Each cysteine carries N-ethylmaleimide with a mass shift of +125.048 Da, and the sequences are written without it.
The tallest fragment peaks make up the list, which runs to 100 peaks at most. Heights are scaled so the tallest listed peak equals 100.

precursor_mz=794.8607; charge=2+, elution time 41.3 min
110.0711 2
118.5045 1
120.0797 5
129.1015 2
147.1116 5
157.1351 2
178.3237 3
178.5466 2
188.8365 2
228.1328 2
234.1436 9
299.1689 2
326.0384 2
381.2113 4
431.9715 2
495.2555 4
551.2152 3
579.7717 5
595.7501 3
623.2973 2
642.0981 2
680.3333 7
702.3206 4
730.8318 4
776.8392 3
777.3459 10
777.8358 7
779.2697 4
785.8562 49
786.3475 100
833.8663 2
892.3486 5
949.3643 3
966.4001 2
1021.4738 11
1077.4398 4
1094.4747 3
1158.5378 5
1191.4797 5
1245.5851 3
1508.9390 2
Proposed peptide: QGGTSHCLGQNFSK
How sure: secure, 99%
Alternative assignments: none in contention
Elemental formula: C66H101N21O23S; Calculated mass: 1587.7100 Da; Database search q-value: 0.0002; Precursor neutral mass: 1587.707 Da; Stretches of unproven order: G3-T4, C7-L8
Labelled peaks: 786.3475 [p-NH3 2+], 785.8562 [p-H2O 2+], 1021.4738 [y8], 234.1436 [y2], 680.3333 [y6], 1191.4797 [b11-NH3], 579.7717 [y9 2+], 892.3486 [b8-NH3], 120.0797 [immonium F], 1158.5378 [y9], 147.1116 [y1], 702.3206 [y12 2+], 495.2555 [y4], 381.2113 [y3], 730.8318 [y13 2+], 779.2697 [b7-NH3], 1077.4398 [b10-NH3], 551.2152 [b6-NH3], 1245.5851 [y10], 949.3643 [b9-NH3], 595.7501 [b11-H2O 2+], 1094.4747 [b10], 966.4001 [b9], 623.2973 [y10 2+], 129.1015 [y1-H2O], 299.1689 [LGQ internal], 110.0711 [immonium H]

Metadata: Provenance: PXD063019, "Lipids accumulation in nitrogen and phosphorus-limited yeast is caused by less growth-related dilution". Species in the dataset: Yarrowia lipolytica and Rhodotorula toruloides. Recorded for this sample: strain: IFO0880; material: cells; method: label-free data-dependent acquisition, Orbitrap Fusion Lumos. Digestion of the proteins employed trypsin. Fragmentation: HCD.